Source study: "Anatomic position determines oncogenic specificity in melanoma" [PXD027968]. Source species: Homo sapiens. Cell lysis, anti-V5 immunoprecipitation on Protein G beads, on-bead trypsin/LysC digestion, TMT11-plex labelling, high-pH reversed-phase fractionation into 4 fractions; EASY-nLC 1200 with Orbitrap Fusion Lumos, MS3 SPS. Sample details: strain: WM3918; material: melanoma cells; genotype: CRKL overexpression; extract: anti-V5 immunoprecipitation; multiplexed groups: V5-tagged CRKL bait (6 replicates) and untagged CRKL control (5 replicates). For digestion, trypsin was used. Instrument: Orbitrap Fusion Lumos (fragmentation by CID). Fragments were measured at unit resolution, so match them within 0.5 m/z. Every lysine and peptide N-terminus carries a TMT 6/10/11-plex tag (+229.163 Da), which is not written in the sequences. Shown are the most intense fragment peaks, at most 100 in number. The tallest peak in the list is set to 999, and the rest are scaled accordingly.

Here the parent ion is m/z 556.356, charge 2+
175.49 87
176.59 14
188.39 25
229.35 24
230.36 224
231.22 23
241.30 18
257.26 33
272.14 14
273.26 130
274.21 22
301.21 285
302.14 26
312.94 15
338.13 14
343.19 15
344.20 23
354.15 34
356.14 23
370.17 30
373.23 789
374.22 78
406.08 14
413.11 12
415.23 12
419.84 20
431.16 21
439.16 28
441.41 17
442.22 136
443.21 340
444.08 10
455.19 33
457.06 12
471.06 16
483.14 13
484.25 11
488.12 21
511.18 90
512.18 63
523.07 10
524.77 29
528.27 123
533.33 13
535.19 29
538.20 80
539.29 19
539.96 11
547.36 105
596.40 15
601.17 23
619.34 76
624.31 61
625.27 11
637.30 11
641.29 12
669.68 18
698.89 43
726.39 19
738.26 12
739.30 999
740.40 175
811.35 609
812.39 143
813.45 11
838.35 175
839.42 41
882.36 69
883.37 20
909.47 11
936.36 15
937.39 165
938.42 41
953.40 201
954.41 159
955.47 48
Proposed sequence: APIIDVVR
Est. probability: 99%
Competing matches: -
Mods: only the fixed ones
Formula: C48[13C]4H91N12[15N]O13
Intensity explained: 60%
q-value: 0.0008
Measured neutral mass: 1110.697 Da
Peptide ends: one end was not made by the enzyme
Peaks accounted for:
b1 or y5++	301.21
y3-NH3	356.14
a2	370.17
y3	373.23
y3 isotope	374.22
y4	488.12
b3	511.18
p-H2O++	547.36
y5	601.17
b4	624.31
b4 isotope	625.27
b5	739.30
b5 isotope	740.40
y7	811.35
y7 isotope	812.39
b6	838.35
b6 isotope	839.42
b7	937.39
b7 isotope	938.42